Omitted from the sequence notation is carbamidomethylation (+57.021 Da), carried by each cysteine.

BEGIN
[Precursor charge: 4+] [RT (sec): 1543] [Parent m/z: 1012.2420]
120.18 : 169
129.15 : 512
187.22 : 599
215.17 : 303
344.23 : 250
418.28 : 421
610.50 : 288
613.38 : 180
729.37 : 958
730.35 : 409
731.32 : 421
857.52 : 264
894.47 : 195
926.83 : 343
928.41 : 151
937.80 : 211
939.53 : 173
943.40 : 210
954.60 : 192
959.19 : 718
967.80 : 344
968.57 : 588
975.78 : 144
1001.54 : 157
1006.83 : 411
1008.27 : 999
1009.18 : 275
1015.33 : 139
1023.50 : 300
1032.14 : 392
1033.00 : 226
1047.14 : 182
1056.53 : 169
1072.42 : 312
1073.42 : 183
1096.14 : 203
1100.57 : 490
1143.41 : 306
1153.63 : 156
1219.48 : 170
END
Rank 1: TIEFEKCDVDEFNLDKQGGTSSLNVFGSAKPVDTAAR
Match confidence: firm, 99%
Matched intensity: 65%
Bonds covered: 17 of 36
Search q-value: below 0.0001
From protein: Eukaryotic initiation factor 4B (eIF4B, Q7PLL3)
Location: 290-326
Taxon: Drosophila melanogaster
Measured neutral mass: 4044.939 Da
Fragment annotation:
| m/z | ion |
|---|---|
| 120.18 | imm F |
| 187.22 | a2 |
| 215.17 | b2 |
| 344.23 | b3 |
| 418.28 | y4 |
| 610.50 | y12^2 or b10-18^2 |
| 729.37 | y7 |
| 730.35 | y7 M+1 |
| 731.32 | y22^3 or b6-17 |
| 857.52 | y8 |
| 894.47 | y26^3 |
| 928.41 | b15^2 or y9 |
| 939.53 | y19^2 |
| 943.40 | b25^3 |
| 959.19 | y20-18^2 |
| 967.80 | y20^2 |
| 975.78 | y28^3 |
| 1023.50 | b8 |
| 1032.14 | y21^2 |
| 1047.14 | y30^3 |
| 1056.53 | b17^2 |
| 1072.42 | y11 |
| 1073.42 | y11 M+1 |
| 1096.14 | y22^2 |
| 1100.57 | y31^3 |
| 1153.63 | y23^2 |
| 1219.48 | b10-18 or y12 |

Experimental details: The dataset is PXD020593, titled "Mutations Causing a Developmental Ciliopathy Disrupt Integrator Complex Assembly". The study's record names Drosophila melanogaster and Homo sapiens. Proteolysis was carried out with trypsin. The data come from Orbitrap Fusion. The fragment scans are low resolution (about ±0.5 m/z).